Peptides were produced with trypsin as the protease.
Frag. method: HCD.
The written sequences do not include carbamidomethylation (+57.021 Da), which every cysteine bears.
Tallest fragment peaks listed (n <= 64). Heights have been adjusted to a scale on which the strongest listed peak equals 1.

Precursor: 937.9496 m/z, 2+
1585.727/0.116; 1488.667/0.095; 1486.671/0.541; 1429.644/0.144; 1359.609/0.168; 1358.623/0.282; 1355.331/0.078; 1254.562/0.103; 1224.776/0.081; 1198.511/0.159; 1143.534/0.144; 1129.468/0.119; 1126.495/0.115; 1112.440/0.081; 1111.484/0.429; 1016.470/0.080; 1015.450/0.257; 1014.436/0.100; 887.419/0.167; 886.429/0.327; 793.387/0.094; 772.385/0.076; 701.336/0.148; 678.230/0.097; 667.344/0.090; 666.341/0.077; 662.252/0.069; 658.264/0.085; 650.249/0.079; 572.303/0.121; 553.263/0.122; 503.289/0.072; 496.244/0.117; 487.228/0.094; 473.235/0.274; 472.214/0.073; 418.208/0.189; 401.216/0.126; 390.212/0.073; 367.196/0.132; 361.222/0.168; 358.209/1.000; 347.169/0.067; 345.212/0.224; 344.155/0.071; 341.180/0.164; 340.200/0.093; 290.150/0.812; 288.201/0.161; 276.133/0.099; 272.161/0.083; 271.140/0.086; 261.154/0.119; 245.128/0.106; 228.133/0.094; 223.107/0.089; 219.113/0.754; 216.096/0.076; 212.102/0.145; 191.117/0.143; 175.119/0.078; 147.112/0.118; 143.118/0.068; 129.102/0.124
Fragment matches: 358.209 y3+, 290.150 b3+, 219.113 b2+, 1486.671 y15+, 886.429 y9+, 1358.623 y13+, 473.235 y4+, 1015.450 y10+, 341.180 y3-NH3+, 701.336 y6+, 212.102 internal-PN, 1429.644 y14+, 1143.534 y11+, 191.117 a2+, 129.102 y1-H2O+, 572.303 y5+, 261.154 y2+, 147.112 y1+, 1585.727 y16+, 1126.495 y11-NH3+, 1254.562 y12-NH3+, 228.133 internal-AVG, 793.387 y16++, 340.200 y3-H2O+, 216.096 internal-SQ, 772.385 y7+, 344.155 internal-SQQ
Best candidate: FAAVGASQQEGGAEVDPNK
Est. probability: 0.99
Formula: C79H123N23O30 | Calculated monoisotopic mass: 1873.8806 Da | Intensity explained: 60% | Order not fixed by the main ion series: F1-A2, S7-Q8